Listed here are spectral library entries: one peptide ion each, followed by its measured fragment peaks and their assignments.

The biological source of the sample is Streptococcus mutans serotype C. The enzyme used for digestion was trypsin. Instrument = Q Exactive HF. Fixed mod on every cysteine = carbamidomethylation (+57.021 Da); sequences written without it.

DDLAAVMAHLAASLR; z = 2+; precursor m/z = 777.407
1210.660 | 318 (y12); 1139.630 | 572 (y11);
1068.592 | 527 (y10); 1028.534 | 762;
969.524 | 1000 (y9); 931.494 | 235;
838.487 | 614 (y8); 803.453 | 136;
802.434 | 120; 768.459 | 82;
767.446 | 409 (y7); 630.396 | 225 (y6);
585.290 | 97 (b6); 517.308 | 259 (y5);
503.294 | 117; 490.647 | 72;
486.219 | 334 (b5); 485.763 | 71;
446.271 | 85 (y4); 415.182 | 426 (b4);
344.144 | 401 (b3); 303.672 | 450;
277.118 | 421; 249.124 | 415;
231.061 | 123 (b2); 229.117 | 86 (internal-DL);
216.210 | 686; 215.138 | 82;
205.096 | 83; 203.119 | 78;
199.107 | 97; 197.128 | 77;
185.128 | 139 (internal-LA); 175.120 | 127 (y1);
157.134 | 127 (internal-LA-CO); 155.118 | 69;
147.112 | 114; 136.075 | 394;
130.086 | 81; 129.102 | 326;
120.081 | 897; 110.072 | 117 (imm H)
Estimated confidence: 99%